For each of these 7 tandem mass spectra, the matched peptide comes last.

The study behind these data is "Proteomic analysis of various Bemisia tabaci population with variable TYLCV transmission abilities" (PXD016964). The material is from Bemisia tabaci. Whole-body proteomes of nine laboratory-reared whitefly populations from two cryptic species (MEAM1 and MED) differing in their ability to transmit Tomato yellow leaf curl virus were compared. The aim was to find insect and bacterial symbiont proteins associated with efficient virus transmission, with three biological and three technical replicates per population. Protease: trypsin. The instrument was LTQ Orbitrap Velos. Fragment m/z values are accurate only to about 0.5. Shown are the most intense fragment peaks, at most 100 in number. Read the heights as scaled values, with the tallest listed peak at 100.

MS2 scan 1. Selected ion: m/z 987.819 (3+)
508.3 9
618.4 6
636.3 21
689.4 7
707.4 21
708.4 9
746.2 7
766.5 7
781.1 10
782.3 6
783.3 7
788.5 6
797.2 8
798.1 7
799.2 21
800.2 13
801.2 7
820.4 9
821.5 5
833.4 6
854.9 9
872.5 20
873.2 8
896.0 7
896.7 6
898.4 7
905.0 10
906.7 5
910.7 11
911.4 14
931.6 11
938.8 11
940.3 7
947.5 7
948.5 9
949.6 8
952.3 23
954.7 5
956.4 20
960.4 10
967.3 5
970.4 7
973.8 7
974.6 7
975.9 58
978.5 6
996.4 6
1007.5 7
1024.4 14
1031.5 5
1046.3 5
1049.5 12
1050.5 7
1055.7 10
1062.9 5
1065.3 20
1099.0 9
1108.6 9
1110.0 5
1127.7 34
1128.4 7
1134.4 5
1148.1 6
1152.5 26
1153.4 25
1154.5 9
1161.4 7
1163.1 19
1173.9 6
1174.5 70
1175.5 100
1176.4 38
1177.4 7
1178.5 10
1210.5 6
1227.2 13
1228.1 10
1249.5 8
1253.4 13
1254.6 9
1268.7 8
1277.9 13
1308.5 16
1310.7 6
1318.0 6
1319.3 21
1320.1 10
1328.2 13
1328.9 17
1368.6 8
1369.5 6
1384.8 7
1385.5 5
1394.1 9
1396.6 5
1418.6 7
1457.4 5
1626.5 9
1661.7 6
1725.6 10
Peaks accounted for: b21++ (1127.7), b11 (1152.5), b25-H2O++ (1319.3), y5 (636.3), y6 (707.4), b18++ (956.4), b22++ (1163.1), b25++ (1328.2), b12 (1253.4), b24++ (1277.9), b23++ (1227.2), y9 (1049.5), y19-H2O++ (1055.7), y16++ (905.0), y15++ (854.9), y7 (820.4), b12 iso1 (1254.6), b26++ (1394.1), y20-H2O++ (1099.0), y8 (948.5), y4 (508.3), y6 iso1 (708.4), y14++ (797.2), b13 (1368.6), y9 iso1 (1050.5), y6-H2O (689.4), b7 (746.2), b9 (996.4), b8 (833.4), b9-H2O (978.5), b13 iso1 (1369.5), y17++ (954.7), y7 iso1 (821.5), y9-H2O (1031.5)
Best hit: VIDPYSASYGVTDPEFAVTQIAQTTMR at M+1 (0.99)
Modified residues: none
Source protein: Band 7 domain-containing protein (BEMITA_LOCUS877, A0A9P0EXP3)
Stretches of unproven order: V1-A7, P14-V18

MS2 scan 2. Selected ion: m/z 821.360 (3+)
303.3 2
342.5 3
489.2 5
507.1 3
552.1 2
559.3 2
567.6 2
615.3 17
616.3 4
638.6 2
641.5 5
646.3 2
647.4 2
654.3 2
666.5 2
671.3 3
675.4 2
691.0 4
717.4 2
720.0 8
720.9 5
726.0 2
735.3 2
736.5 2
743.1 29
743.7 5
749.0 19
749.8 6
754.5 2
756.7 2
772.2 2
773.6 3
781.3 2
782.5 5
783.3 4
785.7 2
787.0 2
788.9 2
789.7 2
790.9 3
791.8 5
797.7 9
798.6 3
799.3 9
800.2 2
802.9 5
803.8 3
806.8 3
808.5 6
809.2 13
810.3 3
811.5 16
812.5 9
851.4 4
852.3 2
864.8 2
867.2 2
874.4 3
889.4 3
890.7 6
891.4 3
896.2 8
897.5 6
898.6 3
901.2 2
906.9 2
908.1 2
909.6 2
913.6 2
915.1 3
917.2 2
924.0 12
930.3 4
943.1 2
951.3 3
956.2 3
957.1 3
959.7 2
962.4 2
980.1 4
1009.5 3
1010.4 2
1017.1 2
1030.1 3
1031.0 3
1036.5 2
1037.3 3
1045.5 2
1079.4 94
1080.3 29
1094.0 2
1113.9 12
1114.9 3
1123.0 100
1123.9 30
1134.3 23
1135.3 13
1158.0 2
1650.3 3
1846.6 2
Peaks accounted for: y19-H2O++ or y19-NH3++ (1079.4), y5 (615.3), y7 (811.5), b17++ (924.0), y7 iso1 (812.5), b8 (799.3), y16++ (896.2), b9 (930.3), y5 iso1 (616.3), b6 (671.3), b16++ (874.4), b12++ (646.3), b8 iso1 (800.2)
Best hit: ATNQQQGAMDMDEDDPVPEITR at M+1 (0.90)
Modified residues: none
Stretches of unproven order: A1-Q6, G7-A8, D10-D12, E13-D15, P18-R22

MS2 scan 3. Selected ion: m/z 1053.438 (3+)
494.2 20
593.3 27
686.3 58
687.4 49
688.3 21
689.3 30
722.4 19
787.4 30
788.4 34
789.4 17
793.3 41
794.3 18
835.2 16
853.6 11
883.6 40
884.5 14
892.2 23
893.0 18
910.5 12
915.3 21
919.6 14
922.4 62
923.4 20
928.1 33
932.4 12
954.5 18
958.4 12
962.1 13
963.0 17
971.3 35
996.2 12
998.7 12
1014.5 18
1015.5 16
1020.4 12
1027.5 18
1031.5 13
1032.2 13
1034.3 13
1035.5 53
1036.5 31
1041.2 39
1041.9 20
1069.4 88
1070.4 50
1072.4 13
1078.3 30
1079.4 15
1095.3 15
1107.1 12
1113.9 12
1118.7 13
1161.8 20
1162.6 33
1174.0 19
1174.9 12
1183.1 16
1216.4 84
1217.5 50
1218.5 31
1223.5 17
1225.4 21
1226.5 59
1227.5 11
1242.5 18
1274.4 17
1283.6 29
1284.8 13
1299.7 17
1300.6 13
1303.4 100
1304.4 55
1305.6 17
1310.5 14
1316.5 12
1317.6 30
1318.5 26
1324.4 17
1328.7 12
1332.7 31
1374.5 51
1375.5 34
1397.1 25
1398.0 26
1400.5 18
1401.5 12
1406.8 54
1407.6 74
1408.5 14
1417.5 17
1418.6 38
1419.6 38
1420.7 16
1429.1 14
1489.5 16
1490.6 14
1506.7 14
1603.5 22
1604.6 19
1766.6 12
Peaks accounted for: y11 (1303.4), y9 (1069.4), y10 (1216.4), y8 (922.4), y20++ (1226.5), y11 iso1 (1304.4), y12 (1374.5), y9 iso1 (1070.4), y10 iso1 (1217.5), y7 (793.3), y15++ or b14-H2O++ (883.6), b16++ (971.3), y12 iso1 (1375.5), b15++ (928.1), b22++ (1332.7), b9-NH3 (1078.3), y21++ (1283.6), y5 (593.3), b23++ (1397.1), b14++ (892.2), b8-NH3 (915.3), b10-NH3 (1225.4), y4 (494.2), y8 iso1 (923.4), b19-H2O++ (1174.0), y7 iso1 (794.3), b10 (1242.5), b13++ (835.2), y13 (1489.5), b19++ (1183.1), b9 (1095.3), b9-NH3 iso1 (1079.4), y13 iso1 (1490.6), y23++ (1429.1), b18++ (1118.7), b8 (932.4), y16++ (958.4), y18++ (1113.9), y15 or b14-NH3 (1766.6)
Best hit: QGDYKNPEYFC[Methylthio]YNDASFFEAEVEMSK at M+1 (0.99)
Modified residues: methylthio (MMTS) blocking on C11
Source protein: NADH dehydrogenase [ubiquinone] flavoprotein 3, mitochondrial (BEMITA_LOCUS6479, A0A9P0AC44)
Stretches of unproven order: Q1-D3, Y4-K5, P7-E8, C11-N13, A20-E21, M24-K26

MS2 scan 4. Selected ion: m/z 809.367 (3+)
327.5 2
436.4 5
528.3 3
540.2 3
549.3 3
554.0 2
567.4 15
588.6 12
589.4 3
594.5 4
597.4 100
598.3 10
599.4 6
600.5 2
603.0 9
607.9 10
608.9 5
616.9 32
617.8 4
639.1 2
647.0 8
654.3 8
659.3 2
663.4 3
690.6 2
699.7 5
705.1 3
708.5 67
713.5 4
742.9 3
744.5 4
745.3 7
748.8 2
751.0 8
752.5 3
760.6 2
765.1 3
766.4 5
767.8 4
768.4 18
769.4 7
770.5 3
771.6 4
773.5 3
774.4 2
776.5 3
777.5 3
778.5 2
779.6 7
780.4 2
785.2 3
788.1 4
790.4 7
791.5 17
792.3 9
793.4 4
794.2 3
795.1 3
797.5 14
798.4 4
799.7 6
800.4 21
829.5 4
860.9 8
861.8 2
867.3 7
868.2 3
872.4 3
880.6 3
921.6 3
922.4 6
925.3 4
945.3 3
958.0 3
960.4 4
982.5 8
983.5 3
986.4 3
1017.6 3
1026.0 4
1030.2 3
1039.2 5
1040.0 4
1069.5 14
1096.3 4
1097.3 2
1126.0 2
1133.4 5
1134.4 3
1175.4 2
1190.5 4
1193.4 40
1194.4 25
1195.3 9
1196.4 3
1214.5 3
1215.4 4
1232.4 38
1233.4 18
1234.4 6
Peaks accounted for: y11++ (597.4), y11 (1193.4), b12 (1232.4), b12++ (616.9), y11 iso1 (1194.4), b12 iso1 (1233.4), y7 or y14++ (768.4), y5 or b11++ (567.4), y20++ (1069.5), y11-H2O++ or y11-NH3++ (588.6), b12-H2O++ (607.9), y9 or y18++ (982.5), y16++ (860.9), y6 (654.3), y8 (867.3), b11 (1133.4), b11 iso1 (1134.4), y8 iso1 (868.2)
Best hit: SSLSSNEGKENVPNDVNSMSSSR at M+1 (0.99)
Modified residues: none
Source protein: BAT2 N-terminal domain-containing protein (BEMITA_LOCUS12004, A0A9P0AL31)
Stretches of unproven order: S1-L3, S4-E7, G8-N11, P13-D15, V16-N17, S18-R23

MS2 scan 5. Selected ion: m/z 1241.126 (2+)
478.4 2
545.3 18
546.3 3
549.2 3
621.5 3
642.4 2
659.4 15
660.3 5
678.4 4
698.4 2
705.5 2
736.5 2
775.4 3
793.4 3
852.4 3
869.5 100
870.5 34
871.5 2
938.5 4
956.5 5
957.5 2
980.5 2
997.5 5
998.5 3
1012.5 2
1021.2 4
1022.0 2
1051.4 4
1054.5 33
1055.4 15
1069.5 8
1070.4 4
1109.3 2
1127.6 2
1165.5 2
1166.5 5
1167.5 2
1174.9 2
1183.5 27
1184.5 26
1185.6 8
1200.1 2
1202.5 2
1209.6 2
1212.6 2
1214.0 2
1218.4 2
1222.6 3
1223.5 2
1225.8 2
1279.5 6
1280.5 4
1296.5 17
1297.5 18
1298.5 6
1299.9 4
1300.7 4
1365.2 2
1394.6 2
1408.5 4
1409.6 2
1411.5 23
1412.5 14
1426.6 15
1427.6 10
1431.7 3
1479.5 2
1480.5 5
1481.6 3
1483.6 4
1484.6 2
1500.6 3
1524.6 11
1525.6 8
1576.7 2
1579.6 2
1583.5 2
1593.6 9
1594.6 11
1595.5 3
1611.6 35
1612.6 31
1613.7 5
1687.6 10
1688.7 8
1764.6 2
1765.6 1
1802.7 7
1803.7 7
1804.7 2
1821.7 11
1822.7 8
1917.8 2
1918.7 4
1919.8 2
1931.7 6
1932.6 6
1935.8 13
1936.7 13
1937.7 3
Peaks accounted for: y7 (869.5), b15 (1611.6), y7 iso1 (870.5), y9 (1054.5), b15 iso1 (1612.6), y10 (1183.5), b11 (1184.5), y12 (1411.5), y4 (545.3), b12 (1297.5), y11 (1296.5), y9 iso1 (1055.4), y5 (659.4), b13 (1426.6), y12 iso1 (1412.5), b18 (1935.8), b18 iso1 (1936.7), y13 (1524.6), b15-NH3 (1594.6), b17 (1821.7), y14 (1687.6), b13 iso1 (1427.6), b15-H2O (1593.6), b17 iso1 (1822.7), y14 iso1 (1688.7), b10 (1069.5), b11 iso1 (1185.6), y13 iso1 (1525.6), y15 (1802.7), b12 iso1 (1298.5), y8 (997.5), b9 (956.5), b13-H2O (1408.5), b14 (1483.6), b10 iso1 (1070.4), b9-H2O (938.5), b10-H2O (1051.4), b15-NH3 iso1 (1595.5), y4 iso1 (546.3), b8 (793.4), b6 (549.2), y8 iso1 (998.5), b13-H2O iso1 (1409.6), b14 iso1 (1484.6), b18-H2O (1917.8), b9 iso1 (957.5)
Best hit: GPPILAEDYLDIEGQPINPWSR at M+1 (0.99)
Modified residues: none
Source protein: Vacuolar proton pump subunit B (BEMITA_LOCUS14145, A0A7S5HG76)
Stretches of unproven order: G1-A6, P16-I17, P19-R22

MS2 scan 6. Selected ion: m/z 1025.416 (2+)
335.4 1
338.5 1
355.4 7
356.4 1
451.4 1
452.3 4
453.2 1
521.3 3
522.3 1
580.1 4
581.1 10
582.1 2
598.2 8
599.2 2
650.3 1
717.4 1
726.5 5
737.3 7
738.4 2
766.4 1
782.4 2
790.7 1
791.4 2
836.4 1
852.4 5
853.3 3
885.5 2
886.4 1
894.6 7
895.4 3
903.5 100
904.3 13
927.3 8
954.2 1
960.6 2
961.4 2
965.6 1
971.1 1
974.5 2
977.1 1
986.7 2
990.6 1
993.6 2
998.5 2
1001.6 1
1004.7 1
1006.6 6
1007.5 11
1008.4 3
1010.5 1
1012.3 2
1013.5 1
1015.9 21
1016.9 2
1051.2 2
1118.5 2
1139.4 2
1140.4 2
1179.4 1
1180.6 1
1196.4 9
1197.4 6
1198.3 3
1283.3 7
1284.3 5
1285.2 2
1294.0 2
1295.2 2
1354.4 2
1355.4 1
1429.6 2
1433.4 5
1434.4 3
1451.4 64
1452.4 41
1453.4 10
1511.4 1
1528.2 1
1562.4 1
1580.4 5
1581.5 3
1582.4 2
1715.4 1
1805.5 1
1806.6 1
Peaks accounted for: y17++ (903.5), y14 (1451.4), y14 iso1 (1452.4), precursor-H2O++ (1015.9), b10-H2O or y9-NH3 (1007.5), b5-NH3 (581.1), y11 (1196.4), b5 (598.2), y6 (737.3), y12 (1283.3), y14-H2O (1433.4), y14++ (726.5), y15 (1580.4), y12 iso1 (1284.3), y7 (852.4), b4-NH3 (452.3), b5-H2O (580.1), y15 iso1 (1581.5), y4 (521.3), y10 (1139.4), y6 iso1 (738.4), b5-NH3 iso1 (582.1), b5 iso1 (599.2), y10 iso1 (1140.4), y4 iso1 (522.3), b4-NH3 iso1 (453.2)
Best hit: QDPQEPASGDGDDSEWSTK at M+1 (0.99)
Modified residues: none
Source protein: RRM domain-containing protein (BEMITA_LOCUS13584, A0A9P0AN30)
Stretches of unproven order: Q1-D2, P3-Q4, P6-A7, D10-D12, S14-E15, W16-K19

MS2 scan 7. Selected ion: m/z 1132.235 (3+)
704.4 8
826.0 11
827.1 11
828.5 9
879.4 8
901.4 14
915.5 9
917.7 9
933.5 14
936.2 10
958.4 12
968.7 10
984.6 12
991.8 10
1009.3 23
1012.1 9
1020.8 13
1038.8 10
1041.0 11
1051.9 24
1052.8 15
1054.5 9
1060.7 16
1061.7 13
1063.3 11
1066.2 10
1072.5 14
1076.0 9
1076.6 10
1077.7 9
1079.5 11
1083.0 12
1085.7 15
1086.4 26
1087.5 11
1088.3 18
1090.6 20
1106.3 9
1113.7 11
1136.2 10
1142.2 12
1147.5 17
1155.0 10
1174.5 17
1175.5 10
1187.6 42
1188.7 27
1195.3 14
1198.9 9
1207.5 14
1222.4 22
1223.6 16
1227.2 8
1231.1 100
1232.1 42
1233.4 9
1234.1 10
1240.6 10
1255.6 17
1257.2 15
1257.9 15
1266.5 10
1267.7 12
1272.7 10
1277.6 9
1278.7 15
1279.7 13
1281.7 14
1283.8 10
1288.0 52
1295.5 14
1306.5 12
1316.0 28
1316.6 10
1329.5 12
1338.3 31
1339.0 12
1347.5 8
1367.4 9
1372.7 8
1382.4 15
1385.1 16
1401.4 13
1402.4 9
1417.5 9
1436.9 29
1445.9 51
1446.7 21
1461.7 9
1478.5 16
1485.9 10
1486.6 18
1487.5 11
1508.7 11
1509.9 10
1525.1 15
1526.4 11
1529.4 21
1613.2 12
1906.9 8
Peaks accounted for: y23++ (1231.1), y24++ (1288.0), y27++ (1445.9), y22++ (1187.6), y25++ (1338.3), y10 (1086.4), b13-H2O (1255.6), b12 (1174.5), y8 (901.4), b9 (933.5), y10 iso1 (1087.5), b16++ (826.0), b12 iso1 (1175.5), b9-H2O (915.5), y17 (1906.9)
Best hit: IGLGYSQTISPGVTIYLSTQLDGQNFNQGGHK at M+1 (0.85)
Modified residues: none
Source protein: Voltage-dependent anion-selective channel (BEMITA_LOCUS10829, A0A9P0G139)
Stretches of unproven order: I1-Y5, S6-Q7, P11-G12, V13-I15, L17-D22, G23-Q24, N25-K32